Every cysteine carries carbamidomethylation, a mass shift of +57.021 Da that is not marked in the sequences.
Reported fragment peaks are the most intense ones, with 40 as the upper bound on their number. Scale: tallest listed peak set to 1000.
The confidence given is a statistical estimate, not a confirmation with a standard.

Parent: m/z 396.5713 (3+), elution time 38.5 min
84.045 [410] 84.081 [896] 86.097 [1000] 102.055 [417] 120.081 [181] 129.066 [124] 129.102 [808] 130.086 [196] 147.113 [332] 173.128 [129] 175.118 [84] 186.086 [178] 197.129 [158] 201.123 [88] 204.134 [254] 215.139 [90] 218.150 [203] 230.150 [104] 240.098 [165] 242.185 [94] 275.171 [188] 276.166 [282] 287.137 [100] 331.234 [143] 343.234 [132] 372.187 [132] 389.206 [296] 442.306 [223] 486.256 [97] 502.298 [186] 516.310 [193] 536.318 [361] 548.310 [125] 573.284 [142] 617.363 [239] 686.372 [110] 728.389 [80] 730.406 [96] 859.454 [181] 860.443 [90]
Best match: KLTVETGQLAK
Assignment confidence: near certain, 99%
Formula: C52H94N14O17 | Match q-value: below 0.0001 | Protein match: Polyribonucleotide nucleotidyltransferase (pnp, A0ABM5LWP3) | Residues: 16-26 | Taxon: Bacillus atrophaeus | Observed mass: 1186.692 Da | Residues the ladder does not order: K1-L2
Assigned peaks:
84.045 [410] [E-H2O immonium] 84.081 [896] [K-NH3 immonium] 86.097 [1000] [L/I immonium] 102.055 [417] [E immonium] 120.081 [181] [none] 129.066 [124] [none] 129.102 [808] [y1-H2O] 130.086 [196] [y1-NH3] 147.113 [332] [y1] 173.128 [129] [none] 175.118 [84] [none] 186.086 [178] [none] 197.129 [158] [none] 201.123 [88] [y2-NH3] 204.134 [254] [none] 215.139 [90] [none] 218.150 [203] [y2] 230.150 [104] [y4 2+] 240.098 [165] [none] 242.185 [94] [b2] 275.171 [188] [none] 276.166 [282] [none] 287.137 [100] [internal TGQ] 331.234 [143] [y3] 343.234 [132] [b3] 372.187 [132] [none] 389.206 [296] [none] 442.306 [223] [b4] 486.256 [97] [none] 502.298 [186] [none] 516.310 [193] [y5] 536.318 [361] [none] 548.310 [125] [none] 573.284 [142] [none] 617.363 [239] [y6] 686.372 [110] [none] 728.389 [80] [y7-H2O] 730.406 [96] [none] 859.454 [181] [none] 860.443 [90] [none]
Further peaks fit a co-eluting peptide: VTKEDIINAGK (3+), giving 204.134: y2; 275.171: y3; 502.298: y5; 573.284: b5; 686.372: b6; 730.406: y7; 859.454: y8

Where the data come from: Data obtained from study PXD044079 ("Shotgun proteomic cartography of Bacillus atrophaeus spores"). The sample originates from Bacillus atrophaeus ATCC 9372. Shotgun proteomics was used to catalogue the proteome of Bacillus atrophaeus spores, a biological indicator used to test decontamination procedures. Four spore protein samples were analysed. Experimental condition: strain: ATCC 9372; material: spores; extract: SDS-PAGE single band, trypsin digest. The digest was prepared with trypsin. Instrument: Q Exactive HF.